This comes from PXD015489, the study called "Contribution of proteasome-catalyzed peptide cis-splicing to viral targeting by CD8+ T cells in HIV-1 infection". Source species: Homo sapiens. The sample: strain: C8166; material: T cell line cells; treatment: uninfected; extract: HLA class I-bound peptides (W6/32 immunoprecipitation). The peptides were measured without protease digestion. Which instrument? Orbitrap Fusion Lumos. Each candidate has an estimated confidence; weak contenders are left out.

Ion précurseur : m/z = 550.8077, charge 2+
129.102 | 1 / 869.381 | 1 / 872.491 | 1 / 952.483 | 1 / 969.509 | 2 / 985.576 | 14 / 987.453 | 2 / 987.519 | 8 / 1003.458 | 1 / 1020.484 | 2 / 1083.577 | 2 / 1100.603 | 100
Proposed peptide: DARVRELEL
Estimated probability: 90%
Molecular formula: C46H81N15O16
Calculated mass: 1099.5986 Da
Error: +2.1 ppm
Bond coverage: 2 of 8
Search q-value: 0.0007
Ions assigned: 985.576 [y8] | 969.509 [b8] | 952.483 [b8-NH3] | 1100.603 [prec]